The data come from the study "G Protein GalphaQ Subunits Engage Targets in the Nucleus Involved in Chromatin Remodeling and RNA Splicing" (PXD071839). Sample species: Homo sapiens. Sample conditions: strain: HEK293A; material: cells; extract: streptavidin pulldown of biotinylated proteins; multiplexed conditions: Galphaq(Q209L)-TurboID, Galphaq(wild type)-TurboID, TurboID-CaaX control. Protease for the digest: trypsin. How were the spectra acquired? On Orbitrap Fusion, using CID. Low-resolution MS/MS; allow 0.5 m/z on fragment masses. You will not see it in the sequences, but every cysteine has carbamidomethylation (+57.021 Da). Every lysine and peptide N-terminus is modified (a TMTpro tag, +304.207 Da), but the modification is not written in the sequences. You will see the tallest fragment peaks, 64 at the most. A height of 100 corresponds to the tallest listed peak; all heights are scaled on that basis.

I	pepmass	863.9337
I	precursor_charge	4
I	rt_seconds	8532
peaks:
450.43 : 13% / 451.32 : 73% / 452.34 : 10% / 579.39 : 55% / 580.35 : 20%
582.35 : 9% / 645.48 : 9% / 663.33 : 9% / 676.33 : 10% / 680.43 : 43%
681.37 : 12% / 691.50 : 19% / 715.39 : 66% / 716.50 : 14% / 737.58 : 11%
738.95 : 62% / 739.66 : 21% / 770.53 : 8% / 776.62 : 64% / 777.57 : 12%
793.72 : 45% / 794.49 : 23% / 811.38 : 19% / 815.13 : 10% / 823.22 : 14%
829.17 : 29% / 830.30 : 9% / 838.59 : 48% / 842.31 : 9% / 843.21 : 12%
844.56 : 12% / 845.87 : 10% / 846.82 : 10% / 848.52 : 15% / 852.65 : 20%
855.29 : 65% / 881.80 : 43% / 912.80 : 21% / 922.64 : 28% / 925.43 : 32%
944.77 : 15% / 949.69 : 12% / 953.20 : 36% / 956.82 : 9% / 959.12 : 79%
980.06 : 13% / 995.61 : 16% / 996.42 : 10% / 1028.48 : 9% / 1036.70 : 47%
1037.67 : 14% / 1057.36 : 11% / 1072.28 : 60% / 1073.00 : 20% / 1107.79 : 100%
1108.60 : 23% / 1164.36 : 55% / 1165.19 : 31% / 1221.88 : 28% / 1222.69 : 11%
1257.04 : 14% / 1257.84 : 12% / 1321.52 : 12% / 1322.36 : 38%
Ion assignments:
y1 451.32
y2 579.39
y3 680.43
y4 811.38
y10(2+) 691.50
b12(2+) 737.58
b13(2+) 793.72
b15(2+) 922.64
b16(2+) 980.06
b17(2+) 1036.70
b18(2+) 1072.28
b19(2+) 1107.79
b20(2+) 1164.36
b21(2+) 1221.88
b22(2+) 1257.04
b23(2+) 1321.52
y3-NH3 663.33
y1 iso1 452.34
y2 iso1 580.35
y3 iso1 681.37
Assignment: SEPSSPDHGSSTIEQDLAALDAEMTQK (confidence 99%)
Chemical formula: C132[13C]14H236N34[15N]4O55S
Precursor error: +4.3 ppm
Bond coverage: 14 of 26
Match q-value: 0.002
Protein's organism: Homo sapiens
Neutral mass: 3451.706 Da